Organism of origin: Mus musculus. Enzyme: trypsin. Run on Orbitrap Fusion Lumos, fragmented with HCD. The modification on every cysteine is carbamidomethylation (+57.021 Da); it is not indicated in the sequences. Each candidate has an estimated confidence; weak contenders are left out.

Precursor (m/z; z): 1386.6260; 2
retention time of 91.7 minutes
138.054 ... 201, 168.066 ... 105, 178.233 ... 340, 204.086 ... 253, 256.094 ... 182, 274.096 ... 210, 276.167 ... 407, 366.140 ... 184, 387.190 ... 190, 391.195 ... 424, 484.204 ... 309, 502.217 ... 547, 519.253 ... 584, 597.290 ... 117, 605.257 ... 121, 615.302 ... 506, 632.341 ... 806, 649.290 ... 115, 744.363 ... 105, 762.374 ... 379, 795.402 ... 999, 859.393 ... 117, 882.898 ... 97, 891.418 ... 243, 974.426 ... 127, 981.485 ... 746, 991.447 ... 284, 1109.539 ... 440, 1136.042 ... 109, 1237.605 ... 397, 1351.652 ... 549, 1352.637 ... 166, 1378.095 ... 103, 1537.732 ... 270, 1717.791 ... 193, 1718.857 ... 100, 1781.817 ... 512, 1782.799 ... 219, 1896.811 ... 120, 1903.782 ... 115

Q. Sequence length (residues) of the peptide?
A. 22 residues in total.

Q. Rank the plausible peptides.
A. DSALDLFNDPM[Oxidation]WNQQWYLQDTR (confidence 0.99)

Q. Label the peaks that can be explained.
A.
y2 276.167
y3 391.195
y4 519.253
y5 632.341
y6 795.402
y7 981.485
y8 1109.539
y9 1237.605
y10 1351.652
y11 1537.732
y13 1781.817
y13(2+) 891.418
y14 1896.811
y17(2+) 1136.042
b4 387.190
b5 502.217
b6 615.302
b7 762.374
b9 991.447
y13-NH3(2+) 882.898
b3-H2O 256.094
b5-H2O 484.204
b6-H2O 597.290
b7-H2O 744.363
b8-NH3 859.393
b9-NH3 974.426
prec-NH3(2+) 1378.095

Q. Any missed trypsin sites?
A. Zero missed sites.

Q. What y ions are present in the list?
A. y2, y3, y4, y5, y6, y7, y8, y9, y10, y11, y13, y14 and y17.